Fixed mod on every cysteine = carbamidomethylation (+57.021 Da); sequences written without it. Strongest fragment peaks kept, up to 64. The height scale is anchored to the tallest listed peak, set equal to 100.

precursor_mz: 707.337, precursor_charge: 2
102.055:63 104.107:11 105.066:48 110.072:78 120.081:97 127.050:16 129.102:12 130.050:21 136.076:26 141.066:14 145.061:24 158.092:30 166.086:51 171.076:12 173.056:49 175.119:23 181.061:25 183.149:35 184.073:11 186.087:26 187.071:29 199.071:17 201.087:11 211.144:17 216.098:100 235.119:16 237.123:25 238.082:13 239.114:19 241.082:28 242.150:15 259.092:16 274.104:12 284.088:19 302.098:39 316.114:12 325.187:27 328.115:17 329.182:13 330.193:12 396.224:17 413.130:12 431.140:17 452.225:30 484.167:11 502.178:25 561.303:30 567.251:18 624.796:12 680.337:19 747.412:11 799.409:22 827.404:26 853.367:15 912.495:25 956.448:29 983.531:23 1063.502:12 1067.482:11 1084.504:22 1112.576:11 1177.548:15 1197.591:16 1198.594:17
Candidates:
1) DGEEAITHPINAF | high
PTMs: none; Explained intensity: 47%; Bond coverage: 9 of 12; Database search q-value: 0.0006; Neutral mass: 1412.659 Da; Peptide ends: one end was not made by the enzyme; Order taken from the database: D1-G2, T7-H8, P9-I10
Labelled peaks:
mz,ion
102.055,imm. E
110.072,imm. H
120.081,imm. F
145.061,a2
166.086,y1
173.056,b2
237.123,y2
274.104,a3
284.088,b3-H2O
302.098,b3
316.114,internal GEE
325.187,internal PIN
396.224,internal PINA
413.130,b4-H2O
431.140,b4
484.167,b5-H2O
502.178,b5
561.303,y5
624.796,b12(2+)
799.409,y7
853.367,b8
912.495,y8
983.531,y9
1063.502,b10
1112.576,y10
1177.548,b11

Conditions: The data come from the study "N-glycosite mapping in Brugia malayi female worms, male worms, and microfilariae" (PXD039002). Sample from Brugia malayi. Experimental condition: material: microfilariae; time: microfilariae; treatment: PNGase F deglycosylation in 18O water; extract: total tryptic peptides (no enrichment). Proteolysis: trypsin. Mass spectrometer Q Exactive, fragmentation HCD.